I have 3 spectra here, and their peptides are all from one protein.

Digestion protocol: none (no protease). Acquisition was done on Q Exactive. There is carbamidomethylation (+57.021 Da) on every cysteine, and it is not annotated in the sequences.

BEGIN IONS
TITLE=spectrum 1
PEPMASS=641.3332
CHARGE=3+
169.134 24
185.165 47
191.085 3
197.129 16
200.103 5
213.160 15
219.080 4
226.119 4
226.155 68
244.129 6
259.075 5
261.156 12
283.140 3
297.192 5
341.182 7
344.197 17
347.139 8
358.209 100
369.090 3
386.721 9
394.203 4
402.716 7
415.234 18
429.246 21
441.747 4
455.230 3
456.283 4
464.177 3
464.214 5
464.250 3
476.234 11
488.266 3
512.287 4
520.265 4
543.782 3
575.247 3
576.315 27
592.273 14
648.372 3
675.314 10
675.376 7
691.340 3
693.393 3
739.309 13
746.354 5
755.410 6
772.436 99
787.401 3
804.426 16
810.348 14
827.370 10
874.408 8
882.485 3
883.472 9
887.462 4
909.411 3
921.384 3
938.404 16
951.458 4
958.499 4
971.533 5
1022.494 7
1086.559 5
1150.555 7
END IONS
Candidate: LVKDGYQM[+15.9949]AQPVFAPKN
Assignment confidence: 99%
Also possible: none
Peak annotations:
169.134	int PV-CO
185.165	a2
191.085	int M[+15.9949]A-CO
197.129	int PV
200.103	int AQ
213.160	b2
219.080	int M[+15.9949]A
226.119	int QP
226.155	int PK
244.129	y2-NH3
261.156	y2
297.192	int APK
341.182	y3-NH3
344.197	int PVF
347.139	int QM[+15.9949]A
358.209	y3
386.721	y7²⁺
394.203	b7-NH3²⁺
402.716	b7²⁺
415.234	int PVFA
429.246	y4
456.283	b4
464.177	int DGYQ
464.214	int KDGY
476.234	b8²⁺
512.287	int PVFAP
576.315	y5
675.376	y6
755.410	y7-NH3
772.436	y7
787.401	b7-NH3
804.426	b7
883.472	y8-NH3
887.462	b8-CH4SO
951.458	b8
958.499	b9-CH4SO
971.533	y9
1022.494	b9
1086.559	b10-CH4SO
1150.555	b10

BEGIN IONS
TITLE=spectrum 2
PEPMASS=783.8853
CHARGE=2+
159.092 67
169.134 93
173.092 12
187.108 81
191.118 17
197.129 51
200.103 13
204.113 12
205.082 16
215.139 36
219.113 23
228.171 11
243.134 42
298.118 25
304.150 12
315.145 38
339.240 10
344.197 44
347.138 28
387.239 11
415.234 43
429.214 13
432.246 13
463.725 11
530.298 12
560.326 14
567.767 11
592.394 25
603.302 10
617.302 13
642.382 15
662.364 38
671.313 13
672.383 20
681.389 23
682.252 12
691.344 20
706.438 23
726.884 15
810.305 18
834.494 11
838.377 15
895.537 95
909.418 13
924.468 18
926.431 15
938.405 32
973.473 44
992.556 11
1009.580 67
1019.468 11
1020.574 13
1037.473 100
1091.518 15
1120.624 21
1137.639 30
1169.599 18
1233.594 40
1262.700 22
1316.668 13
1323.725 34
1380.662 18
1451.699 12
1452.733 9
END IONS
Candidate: VKDGYQM[+15.9949]AQPVFAP
Assignment confidence: 99%
Also possible: none
Peak annotations:
187.108	y2
228.171	b2
344.197	int PVF
347.138	int QM[+15.9949]A
415.234	y4-H2O
530.298	y5
567.767	b10²⁺
617.302	b11²⁺
691.344	b6
838.377	b7
909.418	b8
973.473	b9-CH4SO
1019.468	b9-H2O
1037.473	b9
1169.599	b11-CH4SO
1233.594	b11
1316.668	b12-CH4SO
1380.662	b12
1451.699	b13

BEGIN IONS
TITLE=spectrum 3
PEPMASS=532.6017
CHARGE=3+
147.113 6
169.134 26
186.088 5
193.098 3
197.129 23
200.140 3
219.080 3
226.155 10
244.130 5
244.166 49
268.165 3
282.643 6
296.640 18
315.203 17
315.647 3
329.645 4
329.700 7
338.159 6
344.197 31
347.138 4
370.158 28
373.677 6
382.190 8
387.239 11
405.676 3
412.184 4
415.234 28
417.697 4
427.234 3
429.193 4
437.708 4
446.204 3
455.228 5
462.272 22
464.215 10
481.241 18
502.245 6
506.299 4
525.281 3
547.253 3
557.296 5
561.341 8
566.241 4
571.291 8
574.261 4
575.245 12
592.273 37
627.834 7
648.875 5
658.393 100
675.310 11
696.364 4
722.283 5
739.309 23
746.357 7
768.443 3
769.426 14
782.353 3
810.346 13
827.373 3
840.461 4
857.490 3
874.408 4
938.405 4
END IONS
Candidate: KDGYQM[+15.9949]AQPVFAPK
Assignment confidence: 99%
Also possible: none
Peak annotations:
147.113	y1
169.134	int PV-CO
197.129	int PV
219.080	int M[+15.9949]A
226.155	y2-H2O
244.130	b2
244.166	y2
296.640	b5²⁺
315.203	y3
329.700	y6²⁺
344.197	int PVF
347.138	int QM[+15.9949]A
370.158	b6²⁺
405.676	b7²⁺
415.234	int PVFA
446.204	b4-H2O
462.272	y4
464.215	b4
561.341	y5
574.261	b5-H2O
575.245	b5-NH3
592.273	b5
658.393	y6
675.310	b6-CH4SO
722.283	b6-NH3
739.309	b6
769.426	y7-NH3
782.353	a7
810.346	b7
840.461	y8-NH3
857.490	y8
874.408	b8-CH4SO
938.405	b8

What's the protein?
Macrophage colony-stimulating factor 1 receptor (Csf1r, P09581, Mus musculus).

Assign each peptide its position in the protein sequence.
LVKDGYQMAQPVFAPKN (866-882), VKDGYQMAQPVFAP (867-880), KDGYQMAQPVFAPK (868-881).

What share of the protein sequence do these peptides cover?
Of 977 residues, they cover 17 (2%).